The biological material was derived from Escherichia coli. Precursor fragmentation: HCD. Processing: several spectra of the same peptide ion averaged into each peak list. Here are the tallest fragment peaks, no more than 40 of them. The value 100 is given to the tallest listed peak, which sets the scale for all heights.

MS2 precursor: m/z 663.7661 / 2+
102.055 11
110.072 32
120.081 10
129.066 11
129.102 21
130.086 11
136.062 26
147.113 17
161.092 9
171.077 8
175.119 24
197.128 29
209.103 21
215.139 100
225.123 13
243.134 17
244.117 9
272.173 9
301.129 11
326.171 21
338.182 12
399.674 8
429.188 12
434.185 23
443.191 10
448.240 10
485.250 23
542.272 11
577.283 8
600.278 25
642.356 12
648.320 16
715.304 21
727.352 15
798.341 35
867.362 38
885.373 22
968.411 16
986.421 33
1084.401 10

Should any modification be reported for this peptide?
Yes, it bears phosphorylation on T5.

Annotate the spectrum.
  175.12 y1
  338.18 y2
  485.25 y3
  600.28 y4
  715.30 y5
  1084.40 y8
  243.13 b2
  798.34 y6-H3PO4
  399.67 y6-H3PO4++
  885.37 y7-H3PO4
  443.19 y7-H3PO4++
  986.42 y8-H3PO4
  225.12 b2-H2O
  326.17 b3-H2O
  102.06 a1
  215.14 a2
  120.08 F immonium

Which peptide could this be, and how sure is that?
EITST(ph)DDFYR
Match confidence: near certain
Alternatives: none

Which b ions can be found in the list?
b2.

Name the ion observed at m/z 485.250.
Peak at m/z 485.250, assigned y3: the last 3 residues (FYR), charge 1+.

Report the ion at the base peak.
The peak at m/z 215.139 is the ion a2, which here means the first 2 residues (EI), charge 1+, minus CO.